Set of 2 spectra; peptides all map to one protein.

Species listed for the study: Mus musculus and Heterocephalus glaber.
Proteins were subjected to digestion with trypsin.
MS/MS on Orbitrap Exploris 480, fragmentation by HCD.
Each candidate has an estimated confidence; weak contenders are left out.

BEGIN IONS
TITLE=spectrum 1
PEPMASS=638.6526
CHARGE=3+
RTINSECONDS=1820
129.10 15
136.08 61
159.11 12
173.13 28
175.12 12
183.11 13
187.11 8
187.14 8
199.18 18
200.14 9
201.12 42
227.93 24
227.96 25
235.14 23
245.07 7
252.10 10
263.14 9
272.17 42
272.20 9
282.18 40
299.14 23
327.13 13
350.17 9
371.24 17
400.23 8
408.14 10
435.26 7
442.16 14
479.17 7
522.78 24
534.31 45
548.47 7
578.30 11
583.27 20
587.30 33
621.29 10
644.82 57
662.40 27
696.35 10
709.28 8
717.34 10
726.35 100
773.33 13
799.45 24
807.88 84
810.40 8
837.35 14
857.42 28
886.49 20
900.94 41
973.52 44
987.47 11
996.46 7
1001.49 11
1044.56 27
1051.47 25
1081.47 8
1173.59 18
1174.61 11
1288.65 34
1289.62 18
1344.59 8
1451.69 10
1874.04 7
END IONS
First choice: ISVYYN(deam)EASSHKYVPR, 99%
Fragment assignments: 726.35: y12++; 807.88: y13++; 136.08: imm(Y); 644.82: y11++; 534.31: y4; 973.52: y8; 272.17: y2; 201.12: b2; 900.94: y15++; 282.18: b3-H2O; 1288.65: y11; 587.30: y10++; 857.42: y14++; 173.13: a2; 1044.56: y9; 662.40: y5; 799.45: y6; 522.78: y9++; 299.14: YY-CO internal; 235.14: VY-CO internal; 886.49: y7; 1173.59: y10; 371.24: y3; 442.16: YYN(deam) internal; 183.11: b2-H2O; 327.13: YY internal; 159.11: SV-CO internal; 175.12: y1; 578.30: y10-H2O++; 408.14: YN(deam)E internal; 717.34: y12-H2O++; 1451.69: y12; 350.17: SVY internal; 263.14: VY internal; 187.11: SV internal; 400.23: y6++

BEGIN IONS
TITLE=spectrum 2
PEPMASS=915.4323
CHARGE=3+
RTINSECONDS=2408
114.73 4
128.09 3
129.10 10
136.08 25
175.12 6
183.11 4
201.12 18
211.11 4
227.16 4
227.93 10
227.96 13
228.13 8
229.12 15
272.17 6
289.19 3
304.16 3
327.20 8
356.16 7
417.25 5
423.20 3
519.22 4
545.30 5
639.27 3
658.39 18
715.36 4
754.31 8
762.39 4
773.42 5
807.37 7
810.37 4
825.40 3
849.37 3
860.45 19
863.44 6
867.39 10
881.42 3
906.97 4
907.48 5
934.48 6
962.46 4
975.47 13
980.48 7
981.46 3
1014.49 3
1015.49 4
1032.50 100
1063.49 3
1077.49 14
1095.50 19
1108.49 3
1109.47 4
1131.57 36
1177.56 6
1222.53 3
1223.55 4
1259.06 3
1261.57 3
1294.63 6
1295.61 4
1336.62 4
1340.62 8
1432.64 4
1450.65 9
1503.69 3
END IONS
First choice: EVISDEHGIDPSGNYVGDSDLQLER, 99%
Fragment assignments: 1032.50: y9; 1131.57: y10; 136.08: imm(Y); 1095.50: b10; 860.45: y7; 201.12: a2; 658.39: y5; 229.12: b2; 1077.49: b10-H2O; 975.47: y8; 867.39: b8; 1450.65: b14; 980.48: b9; 356.16: PSGN internal; 807.37: b15++; 1294.63: y11; 175.12: y1; 773.42: y6; 417.25: y3; 545.30: y4; 1336.62: b13; 962.46: b9-H2O; 519.22: PSGNY internal; 810.37: b7; 1015.49: y9-NH3; 1432.64: b14-H2O; 211.11: b2-H2O; 849.37: b8-H2O; 423.20: HGID internal; 825.40: y15++; 1261.57: b12-H2O; 1014.49: y9-H2O; 304.16: y2

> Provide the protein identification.
Tubulin beta-3 chain (Tubb3, Q9ERD7, Mus musculus).

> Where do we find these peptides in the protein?
EVISDEHGIDPSGNYVGDSDLQLER (22-46), ISVYYNEASSHKYVPR (47-62).

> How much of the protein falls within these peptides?
A total of 41 of 450 residues (9%).